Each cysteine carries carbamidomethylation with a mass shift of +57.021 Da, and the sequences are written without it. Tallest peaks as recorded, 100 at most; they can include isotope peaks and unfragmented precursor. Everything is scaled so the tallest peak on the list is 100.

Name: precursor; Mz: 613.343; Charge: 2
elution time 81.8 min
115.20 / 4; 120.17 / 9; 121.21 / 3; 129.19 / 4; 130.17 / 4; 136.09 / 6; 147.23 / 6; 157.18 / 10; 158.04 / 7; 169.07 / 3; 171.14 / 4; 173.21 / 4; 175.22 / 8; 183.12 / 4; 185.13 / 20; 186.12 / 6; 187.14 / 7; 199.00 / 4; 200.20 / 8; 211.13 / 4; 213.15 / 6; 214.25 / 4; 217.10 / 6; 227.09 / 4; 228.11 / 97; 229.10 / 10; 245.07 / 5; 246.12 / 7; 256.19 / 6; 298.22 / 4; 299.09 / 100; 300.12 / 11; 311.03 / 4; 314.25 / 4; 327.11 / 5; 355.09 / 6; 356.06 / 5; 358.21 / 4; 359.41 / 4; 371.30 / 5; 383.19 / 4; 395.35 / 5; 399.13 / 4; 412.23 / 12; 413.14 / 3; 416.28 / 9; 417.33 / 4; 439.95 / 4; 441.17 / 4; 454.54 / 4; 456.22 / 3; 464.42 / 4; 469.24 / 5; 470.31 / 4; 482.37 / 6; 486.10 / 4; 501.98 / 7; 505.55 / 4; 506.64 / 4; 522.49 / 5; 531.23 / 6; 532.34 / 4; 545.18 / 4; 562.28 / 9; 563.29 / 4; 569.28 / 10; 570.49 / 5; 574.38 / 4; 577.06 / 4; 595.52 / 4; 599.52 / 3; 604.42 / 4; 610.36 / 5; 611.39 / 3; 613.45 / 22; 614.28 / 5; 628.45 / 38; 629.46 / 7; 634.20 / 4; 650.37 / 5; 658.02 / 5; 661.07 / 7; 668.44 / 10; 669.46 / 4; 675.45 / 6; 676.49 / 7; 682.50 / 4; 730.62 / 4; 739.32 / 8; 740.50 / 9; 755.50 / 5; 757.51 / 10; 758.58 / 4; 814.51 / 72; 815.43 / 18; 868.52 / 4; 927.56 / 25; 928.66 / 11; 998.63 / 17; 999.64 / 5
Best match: [Carbamyl]-AIALGEPDGLVK (probable, 90%)
Modified residues: carbamylation on the N-terminus | Chemical formula: C54H92N14O18 | Monoisotopic mass: 1224.6714 Da | Intensity explained: 54% | Bond coverage: 10 of 11 | Residues whose order the peaks leave open: G9-L10
Interpreted peaks: 115.20 [b1] | 147.23 [y1] | 200.20 [a2] | 228.11 [b2] | 246.12 [y2] | 299.09 [b3] | 412.23 [b4] | 413.14 [b4 M+1] | 416.28 [y4] | 417.33 [y4 M+1] | 469.24 [b5] | 531.23 [y5] | 610.36 [y6-18] | 628.45 [y6] | 629.46 [y6 M+1] | 739.32 [y7-18] | 740.50 [y7-17] | 757.51 [y7] | 758.58 [y7 M+1] | 814.51 [y8] | 815.43 [y8 M+1] | 927.56 [y9] | 928.66 [y9 M+1] | 998.63 [y10] | 999.64 [y10 M+1]

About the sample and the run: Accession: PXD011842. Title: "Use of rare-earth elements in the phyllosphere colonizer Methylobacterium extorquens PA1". Source organism: Methylorubrum extorquens PA1. Recorded for this sample: strain: PA1; material: bacterial cells. The digesting enzyme was trypsin. For these measurements the instrument was Orbitrap Fusion and fragmentation was done by HCD. Fragments were measured at unit resolution, so match them within 0.5 m/z.